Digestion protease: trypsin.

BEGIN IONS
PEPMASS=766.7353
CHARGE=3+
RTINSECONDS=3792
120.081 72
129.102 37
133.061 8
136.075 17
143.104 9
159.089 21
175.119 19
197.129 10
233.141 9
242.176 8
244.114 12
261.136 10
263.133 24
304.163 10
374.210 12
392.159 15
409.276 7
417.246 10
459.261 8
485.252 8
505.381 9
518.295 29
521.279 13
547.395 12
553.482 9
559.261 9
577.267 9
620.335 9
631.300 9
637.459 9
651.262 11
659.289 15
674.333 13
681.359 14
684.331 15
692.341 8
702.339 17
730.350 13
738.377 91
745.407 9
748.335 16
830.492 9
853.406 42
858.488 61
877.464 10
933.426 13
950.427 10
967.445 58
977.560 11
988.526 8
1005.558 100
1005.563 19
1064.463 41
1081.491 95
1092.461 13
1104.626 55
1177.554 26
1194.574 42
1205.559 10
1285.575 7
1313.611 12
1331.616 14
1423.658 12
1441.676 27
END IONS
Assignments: y(1) = 175.119; y(2) = 304.163; y(3) = 417.246; y(4) = 518.295; y(5) = 681.359; y(6) = 738.377; y(7) = 853.406; y(8) = 967.445; y(9) = 1081.491; y(10) = 1194.574; b(6) = 745.407; b(7) = 858.488; b(8) = 1005.558; b(9) = 1104.626; y(8)-NH3 = 950.427; y(9)-NH3 = 1064.463; y(10)-NH3 = 1177.554; b(8)-NH3 = 988.526; a(7) = 830.492; a(8) = 977.560; int. PYL = 374.210; int. PYLF = 521.279; immonium F = 120.081; immonium Y = 136.075
Candidates: {"WGLKPYLFVLNNDGYTIER": "99%"}
Molecular formula: C109H160N26O29; Mass error: -0.2 ppm; Matched intensity: 63%; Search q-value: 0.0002; Measured neutral mass: 2297.184 Da; Order not fixed by the main ion series: W1-Y6